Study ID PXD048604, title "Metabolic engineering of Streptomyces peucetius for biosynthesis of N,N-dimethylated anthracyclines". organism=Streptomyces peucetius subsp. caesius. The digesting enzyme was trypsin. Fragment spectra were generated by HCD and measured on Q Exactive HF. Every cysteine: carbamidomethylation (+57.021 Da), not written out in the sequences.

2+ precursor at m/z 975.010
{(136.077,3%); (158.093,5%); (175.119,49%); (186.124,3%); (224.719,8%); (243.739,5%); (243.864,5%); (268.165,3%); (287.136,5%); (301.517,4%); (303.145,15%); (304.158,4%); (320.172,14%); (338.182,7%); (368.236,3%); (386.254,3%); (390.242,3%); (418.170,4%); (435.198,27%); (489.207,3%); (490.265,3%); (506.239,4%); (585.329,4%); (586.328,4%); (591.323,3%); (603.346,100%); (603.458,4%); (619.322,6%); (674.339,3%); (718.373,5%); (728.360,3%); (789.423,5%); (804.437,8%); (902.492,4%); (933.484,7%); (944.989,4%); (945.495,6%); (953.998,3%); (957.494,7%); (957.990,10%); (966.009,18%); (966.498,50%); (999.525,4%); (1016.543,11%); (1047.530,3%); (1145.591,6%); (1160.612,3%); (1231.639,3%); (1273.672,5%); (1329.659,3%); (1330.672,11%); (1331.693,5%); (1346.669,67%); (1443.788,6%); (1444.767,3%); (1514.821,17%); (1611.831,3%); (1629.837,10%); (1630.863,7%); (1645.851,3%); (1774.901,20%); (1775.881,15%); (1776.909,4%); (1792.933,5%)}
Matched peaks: y1+ +R 175.119 | y2+ +E 304.158 | y4+ +SV 490.265 | y5+ +L 603.346 | y6+ +D 718.373 | y7+ +A 789.423 | y8+ +I 902.492 | y9+ +N 1016.543 | y10+ +E 1145.591 | y11+ +K 1273.672 | y12+ +G 1330.672 | y13+ +L 1443.788 | y14+ +A 1514.821 | y15+ +D 1629.837 | b2+ +YR 320.172 | b3+ +D 435.198 | b4+ +A 506.239 | b5+ +L 619.322 | b7+ +GK 804.437 | b8+ +E 933.484 | b9+ +N 1047.530 | b10+ +I 1160.612 | b11+ +A 1231.639 | b12+ +D 1346.669 | b15+ +LSV 1645.851 | b16+ +E 1774.901 | y1-NH3+ 158.093 | y2-NH3+ 287.136 | y5-H2O+ 585.329 | y5-NH3+ 586.328 | y9-NH3+ 999.525 | y15-H2O+ 1611.831 | b2-NH3+ 303.145 | b3-NH3+ 418.170 | b4-NH3+ 489.207 | b12-NH3+ 1329.659 | a5+ 591.323 | parent-H2O++ 966.009 | parent-NH3++ 966.498 | int. GK 186.124 | imm. Y 136.077
Sequences that fit:
  YRDALGKENIADLSVER, very high
PTMs: none; Molecular formula: C83H137N25O29; Calculated mass: 1948.0014 Da; Matched intensity: 81%; Backbone bonds with an ion: 14 of 16; Observed mass: 1948.005 Da; Order not shown by the fragments: Y1-R2, S14-V15